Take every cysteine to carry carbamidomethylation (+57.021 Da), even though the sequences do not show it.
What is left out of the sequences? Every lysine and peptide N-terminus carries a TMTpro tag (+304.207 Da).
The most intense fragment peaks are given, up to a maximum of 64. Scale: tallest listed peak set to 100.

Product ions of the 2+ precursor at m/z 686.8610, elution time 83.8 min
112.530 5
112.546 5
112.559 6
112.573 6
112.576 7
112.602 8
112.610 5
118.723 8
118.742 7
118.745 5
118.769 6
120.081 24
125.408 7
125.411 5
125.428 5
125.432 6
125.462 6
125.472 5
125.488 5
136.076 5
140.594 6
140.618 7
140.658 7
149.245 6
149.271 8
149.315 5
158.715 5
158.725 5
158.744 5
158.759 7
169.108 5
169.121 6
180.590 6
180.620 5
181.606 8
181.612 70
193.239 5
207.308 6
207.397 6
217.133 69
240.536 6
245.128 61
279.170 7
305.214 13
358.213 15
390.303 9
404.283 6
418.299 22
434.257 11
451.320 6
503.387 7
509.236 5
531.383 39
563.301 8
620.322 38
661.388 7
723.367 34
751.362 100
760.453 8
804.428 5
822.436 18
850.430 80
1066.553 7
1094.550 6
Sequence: EEGMVPFIF (confidence 98%)
PTMs: only the fixed ones | Theoretical neutral mass: 1371.7069 Da | Precursor mass error: +0.4 ppm | Backbone bonds with an ion: 6 of 8 | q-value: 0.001 | From protein: RNA-binding protein FXR2 (FXR2, P51116) | Position in protein: 339-347 | Measured neutral mass: 1371.707 Da | Stretches of unproven order: P6-F7, I8-F9
Labelled peaks: 120.081: Imm-F | 279.170: y2 | 305.214: whole tag | 358.213: internal PFI | 434.257: b1 | 563.301: b2 | 620.322: b3 | 723.367: a4 | 751.362: b4 | 822.436: a5 | 850.430: b5 | 1066.553: a7 | 1094.550: b7

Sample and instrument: Sample from Homo sapiens. The proteins were cleaved with trypsin. For these measurements the instrument was Orbitrap Eclipse and fragmentation was done by HCD.